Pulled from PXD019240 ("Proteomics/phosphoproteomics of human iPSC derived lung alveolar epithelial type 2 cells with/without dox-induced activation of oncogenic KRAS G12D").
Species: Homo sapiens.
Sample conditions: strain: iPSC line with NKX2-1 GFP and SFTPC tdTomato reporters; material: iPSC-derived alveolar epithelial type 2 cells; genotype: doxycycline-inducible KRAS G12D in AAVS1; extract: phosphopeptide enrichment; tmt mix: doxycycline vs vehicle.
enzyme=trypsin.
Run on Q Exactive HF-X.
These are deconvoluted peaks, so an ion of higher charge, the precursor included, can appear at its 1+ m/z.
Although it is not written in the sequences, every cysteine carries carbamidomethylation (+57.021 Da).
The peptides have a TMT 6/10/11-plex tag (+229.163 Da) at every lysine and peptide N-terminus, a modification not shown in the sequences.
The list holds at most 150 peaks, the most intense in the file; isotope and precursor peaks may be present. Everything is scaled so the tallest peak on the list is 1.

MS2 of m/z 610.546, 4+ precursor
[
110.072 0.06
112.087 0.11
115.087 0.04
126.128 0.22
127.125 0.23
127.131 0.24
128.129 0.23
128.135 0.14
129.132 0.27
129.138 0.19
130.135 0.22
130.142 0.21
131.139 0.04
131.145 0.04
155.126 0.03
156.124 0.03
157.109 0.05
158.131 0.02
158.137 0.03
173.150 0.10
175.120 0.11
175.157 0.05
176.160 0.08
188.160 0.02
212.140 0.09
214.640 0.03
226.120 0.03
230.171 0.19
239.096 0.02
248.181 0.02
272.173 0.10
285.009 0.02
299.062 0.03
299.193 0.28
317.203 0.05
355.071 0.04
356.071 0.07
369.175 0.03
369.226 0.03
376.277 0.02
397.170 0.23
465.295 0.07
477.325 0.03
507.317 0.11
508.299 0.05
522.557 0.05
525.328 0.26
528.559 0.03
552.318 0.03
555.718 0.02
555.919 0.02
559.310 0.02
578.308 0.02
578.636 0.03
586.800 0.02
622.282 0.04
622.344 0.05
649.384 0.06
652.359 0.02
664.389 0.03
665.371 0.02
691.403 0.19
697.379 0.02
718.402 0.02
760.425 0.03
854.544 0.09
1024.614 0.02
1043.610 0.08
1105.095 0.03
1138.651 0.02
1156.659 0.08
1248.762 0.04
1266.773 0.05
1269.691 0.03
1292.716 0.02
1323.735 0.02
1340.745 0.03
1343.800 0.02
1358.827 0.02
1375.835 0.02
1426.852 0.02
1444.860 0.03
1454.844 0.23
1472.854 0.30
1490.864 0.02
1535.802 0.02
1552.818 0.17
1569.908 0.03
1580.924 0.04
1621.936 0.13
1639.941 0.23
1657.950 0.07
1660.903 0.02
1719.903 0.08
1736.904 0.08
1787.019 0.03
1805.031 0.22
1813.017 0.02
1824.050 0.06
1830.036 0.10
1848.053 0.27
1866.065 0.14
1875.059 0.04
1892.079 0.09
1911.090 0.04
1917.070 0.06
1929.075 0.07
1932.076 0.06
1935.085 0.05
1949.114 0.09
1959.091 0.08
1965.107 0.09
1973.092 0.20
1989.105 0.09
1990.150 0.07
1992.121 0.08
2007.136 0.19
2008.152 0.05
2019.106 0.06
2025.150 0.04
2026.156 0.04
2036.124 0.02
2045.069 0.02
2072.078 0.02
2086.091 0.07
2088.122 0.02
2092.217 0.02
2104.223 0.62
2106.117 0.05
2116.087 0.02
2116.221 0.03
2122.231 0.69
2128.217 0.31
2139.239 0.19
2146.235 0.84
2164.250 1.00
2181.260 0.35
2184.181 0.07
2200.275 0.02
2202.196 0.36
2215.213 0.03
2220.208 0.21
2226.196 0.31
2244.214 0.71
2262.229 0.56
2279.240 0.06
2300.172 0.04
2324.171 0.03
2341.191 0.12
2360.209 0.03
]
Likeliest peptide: S(+79.97)PQPNKRHS(+79.97)PS(+79.97)PRPR (highly likely, 90%)
Modified residues: phosphorylation on S1, phosphorylation on S9 and phosphorylation on S11; Intensity explained: 24%; Cleavages seen: 6 of 14; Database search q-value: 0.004; Protein match: Serine/arginine repetitive matrix protein 1 (SRRM1, Q8IYB3); Organism: Homo sapiens; Stretches of unproven order: P2-Q3, P4-S11
Assigned peaks: 175.120 y1 | 272.173 y2 | 214.640 y3^2 | 525.328 y4 | 397.170 b1 | 622.282 b3 | 157.109 y1-18 | 507.317 y4-18 | 508.299 y4-17 | 691.403 y6-98 | 1719.903 y12-98 | 1248.762 b7-98 | 1552.818 b9-98 | 369.175 a1 | 110.072 Imm-H | 112.087 Imm-R-17 | 230.171 cleaved tag | 126.128 reporter | 127.125 reporter | 127.131 reporter | 128.129 reporter | 128.135 reporter | 129.132 reporter | 129.138 reporter | 130.135 reporter | 130.142 reporter | 131.139 reporter | 131.145 reporter